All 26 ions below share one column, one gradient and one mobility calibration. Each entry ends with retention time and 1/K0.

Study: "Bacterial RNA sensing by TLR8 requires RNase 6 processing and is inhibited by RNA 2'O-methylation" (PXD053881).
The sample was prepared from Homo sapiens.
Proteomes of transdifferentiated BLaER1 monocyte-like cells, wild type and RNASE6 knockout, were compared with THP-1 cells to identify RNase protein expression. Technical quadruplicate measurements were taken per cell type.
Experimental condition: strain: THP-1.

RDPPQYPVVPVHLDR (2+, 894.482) RT 44.9 min; 1/K0 = 1.111
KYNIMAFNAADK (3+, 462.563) RT 39.7 min; 1/K0 = 0.697
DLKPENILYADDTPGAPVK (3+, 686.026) RT 64.6 min; 1/K0 = 0.851
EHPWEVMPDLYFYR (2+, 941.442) RT 81.5 min; 1/K0 = 1.136
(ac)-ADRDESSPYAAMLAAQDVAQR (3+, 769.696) RT 67.3 min; 1/K0 = 1.013
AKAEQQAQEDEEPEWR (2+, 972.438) RT 18.2 min; 1/K0 = 1.110
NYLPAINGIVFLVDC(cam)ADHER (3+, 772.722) RT 90.1 min; 1/K0 = 1.033
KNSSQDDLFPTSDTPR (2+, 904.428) RT 31.8 min; 1/K0 = 1.089
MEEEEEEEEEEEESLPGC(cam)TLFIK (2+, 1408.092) RT 75.0 min; 1/K0 = 1.308
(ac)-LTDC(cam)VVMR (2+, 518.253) RT 41.9 min; 1/K0 = 0.857
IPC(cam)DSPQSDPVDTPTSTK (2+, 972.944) RT 29.1 min; 1/K0 = 1.100
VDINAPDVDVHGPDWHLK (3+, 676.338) RT 62.3 min; 1/K0 = 0.910
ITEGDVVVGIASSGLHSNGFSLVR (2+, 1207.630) RT 81.2 min; 1/K0 = 1.454
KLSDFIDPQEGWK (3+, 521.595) RT 64.1 min; 1/K0 = 0.763
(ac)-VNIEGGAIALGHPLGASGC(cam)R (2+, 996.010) RT 67.9 min; 1/K0 = 1.271
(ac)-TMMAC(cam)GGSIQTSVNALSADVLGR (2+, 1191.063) RT 88.7 min; 1/K0 = 1.259
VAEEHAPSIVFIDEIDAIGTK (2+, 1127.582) RT 82.4 min; 1/K0 = 1.253
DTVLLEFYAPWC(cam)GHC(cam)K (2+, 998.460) RT 82.5 min; 1/K0 = 1.220
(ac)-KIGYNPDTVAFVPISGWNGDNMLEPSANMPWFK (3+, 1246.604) RT 90.4 min; 1/K0 = 1.116
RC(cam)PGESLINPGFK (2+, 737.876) RT 38.4 min; 1/K0 = 0.984
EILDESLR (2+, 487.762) RT 36.8 min; 1/K0 = 0.848
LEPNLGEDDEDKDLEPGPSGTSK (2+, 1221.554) RT 41.1 min; 1/K0 = 1.251
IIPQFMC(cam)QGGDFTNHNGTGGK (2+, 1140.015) RT 56.1 min; 1/K0 = 1.247
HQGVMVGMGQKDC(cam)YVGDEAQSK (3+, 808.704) RT 21.8 min; 1/K0 = 0.943
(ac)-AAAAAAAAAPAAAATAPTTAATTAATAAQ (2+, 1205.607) RT 63.2 min; 1/K0 = 1.376
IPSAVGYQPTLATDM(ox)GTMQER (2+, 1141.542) RT 56.9 min; 1/K0 = 1.209